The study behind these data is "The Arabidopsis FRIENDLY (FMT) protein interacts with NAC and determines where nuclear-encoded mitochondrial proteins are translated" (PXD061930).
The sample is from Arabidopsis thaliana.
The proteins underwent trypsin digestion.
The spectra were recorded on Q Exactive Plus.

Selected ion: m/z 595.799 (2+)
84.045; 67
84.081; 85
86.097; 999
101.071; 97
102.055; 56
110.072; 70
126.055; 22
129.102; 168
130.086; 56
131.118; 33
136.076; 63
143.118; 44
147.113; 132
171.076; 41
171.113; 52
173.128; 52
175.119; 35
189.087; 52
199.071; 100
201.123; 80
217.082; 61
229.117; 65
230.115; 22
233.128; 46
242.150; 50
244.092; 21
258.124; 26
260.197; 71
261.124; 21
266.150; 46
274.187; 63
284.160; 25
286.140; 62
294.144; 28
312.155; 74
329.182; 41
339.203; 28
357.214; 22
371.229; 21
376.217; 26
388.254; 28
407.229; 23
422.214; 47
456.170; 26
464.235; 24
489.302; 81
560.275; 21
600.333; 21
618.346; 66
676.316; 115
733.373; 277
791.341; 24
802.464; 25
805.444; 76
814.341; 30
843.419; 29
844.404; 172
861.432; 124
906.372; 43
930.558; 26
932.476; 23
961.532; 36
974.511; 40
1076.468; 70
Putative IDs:
1. ESLQDETQLK	high
PTMs: none; Molecular formula: C49H83N13O21; Monoisotopic mass: 1189.5826 Da; Stretches of unproven order: E1-S2
Matched peaks: {"y1": 147.113, "y2": 260.197, "y3": 388.254, "y4": 489.302, "y5": 618.346, "y6": 733.373, "y7": 861.432, "y8": 974.511, "b2": 217.082, "y1-18": 129.102, "y1-17": 130.086, "y3-17": 371.229, "y5-18": 600.333, "y7-18": 843.419, "y7-17": 844.404, "y7-18^2": 422.214, "b2-18": 199.071, "b3-18": 312.155, "a1": 102.055, "a2": 189.087, "int. SL-28": 173.128, "int. SL": 201.123, "int. TQ": 230.115, "int. LQ": 242.150, "int. QD": 244.092, "int. SLQ": 329.182, "imm(E-18)": 84.045, "imm(K-17)": 84.081, "imm(L/I)": 86.097, "imm(Q)": 101.071}